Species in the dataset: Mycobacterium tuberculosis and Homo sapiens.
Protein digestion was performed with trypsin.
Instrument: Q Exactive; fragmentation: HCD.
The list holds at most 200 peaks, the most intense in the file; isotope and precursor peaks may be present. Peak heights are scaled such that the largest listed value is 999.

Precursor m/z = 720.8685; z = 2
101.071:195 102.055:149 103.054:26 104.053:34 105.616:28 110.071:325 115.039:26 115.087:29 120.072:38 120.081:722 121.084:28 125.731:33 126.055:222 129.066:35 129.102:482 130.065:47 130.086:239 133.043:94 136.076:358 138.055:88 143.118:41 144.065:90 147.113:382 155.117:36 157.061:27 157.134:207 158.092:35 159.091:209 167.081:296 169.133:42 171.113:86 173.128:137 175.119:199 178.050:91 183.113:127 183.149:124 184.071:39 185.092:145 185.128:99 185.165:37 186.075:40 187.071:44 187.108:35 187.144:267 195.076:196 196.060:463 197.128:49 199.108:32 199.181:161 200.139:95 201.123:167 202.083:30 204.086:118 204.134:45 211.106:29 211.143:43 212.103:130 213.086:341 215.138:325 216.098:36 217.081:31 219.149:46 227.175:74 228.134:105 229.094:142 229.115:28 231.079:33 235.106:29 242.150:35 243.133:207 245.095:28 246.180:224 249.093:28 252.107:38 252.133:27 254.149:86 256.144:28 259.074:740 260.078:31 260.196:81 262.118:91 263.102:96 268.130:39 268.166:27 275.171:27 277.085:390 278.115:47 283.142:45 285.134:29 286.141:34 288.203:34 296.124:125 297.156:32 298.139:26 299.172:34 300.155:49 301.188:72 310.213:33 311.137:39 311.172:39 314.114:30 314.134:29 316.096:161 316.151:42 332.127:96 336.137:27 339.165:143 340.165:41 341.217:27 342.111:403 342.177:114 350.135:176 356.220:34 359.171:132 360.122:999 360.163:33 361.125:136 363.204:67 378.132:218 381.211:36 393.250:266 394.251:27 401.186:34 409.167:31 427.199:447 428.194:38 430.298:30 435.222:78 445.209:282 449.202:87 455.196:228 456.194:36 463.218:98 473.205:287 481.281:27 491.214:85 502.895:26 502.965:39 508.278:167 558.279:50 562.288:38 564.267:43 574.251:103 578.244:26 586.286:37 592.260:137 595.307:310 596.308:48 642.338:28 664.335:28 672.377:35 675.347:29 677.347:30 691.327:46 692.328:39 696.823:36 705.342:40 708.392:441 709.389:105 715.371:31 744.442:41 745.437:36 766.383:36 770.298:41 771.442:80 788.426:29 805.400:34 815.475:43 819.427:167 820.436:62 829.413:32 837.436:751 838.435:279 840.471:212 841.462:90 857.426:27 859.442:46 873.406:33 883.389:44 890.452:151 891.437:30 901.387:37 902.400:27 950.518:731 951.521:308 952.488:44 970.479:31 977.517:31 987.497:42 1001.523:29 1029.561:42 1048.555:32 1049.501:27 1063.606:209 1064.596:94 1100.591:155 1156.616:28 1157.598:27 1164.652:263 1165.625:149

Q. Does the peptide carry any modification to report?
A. Yes, the peptide has oxidation on M2.

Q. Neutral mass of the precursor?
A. Take the m/z, subtract 1.00728, multiply what remains by 2, and you get 1439.722 Da.

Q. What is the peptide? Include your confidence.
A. EM(ox)TLLELSDFVK
Chance of being right: 99%

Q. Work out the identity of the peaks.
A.
mz,ion
102.055,a1
104.053,Imm-M
120.081,Imm-F
121.084,Imm-F iso1
129.102,y1-H2O
130.086,y1-NH3
147.113,y1
173.128,int. LS-CO
183.113,int. LS-H2O
187.144,int. TL-CO
197.128,int. TL-H2O
199.181,int. LL-CO
201.123,int. LS
213.086,b2-CH4SO
215.138,int. TL
227.175,int. LL
235.106,int. DF-CO
243.133,int. LE
246.180,y2
249.093,a2
259.074,b2-H2O
260.078,b2-H2O iso1
263.102,int. DF
277.085,b2
298.139,int. LSD-H2O
314.134,b3-CH4SO
316.151,int. LSD
350.135,a3
356.220,int. LLE
360.122,b3-H2O
361.125,b3-H2O iso1
378.132,b3
393.250,y3
394.251,y3 iso1
449.202,int. SDFV
463.218,a4
473.205,b4-H2O
491.214,b4
508.278,y4
586.286,b5-H2O
595.307,y5
596.308,y5 iso1
708.392,y6
709.389,y6 iso1
819.427,y7-H2O
820.436,y7-H2O iso1
837.436,y7
838.435,y7 iso1
950.518,y8
951.521,y8 iso1
1063.606,y9
1164.652,y10

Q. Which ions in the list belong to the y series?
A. y1, y2, y3, y4, y5, y6, y7, y8, y9 and y10.

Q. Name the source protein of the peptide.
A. Large ribosomal subunit protein bL12 (rplL, P9WHE3, Mycobacterium tuberculosis), residues 15 to 26.

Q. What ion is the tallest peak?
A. Peak m/z 360.122 -> b3-H2O: the first 3 residues (EMT), charge 1+ after loss of water.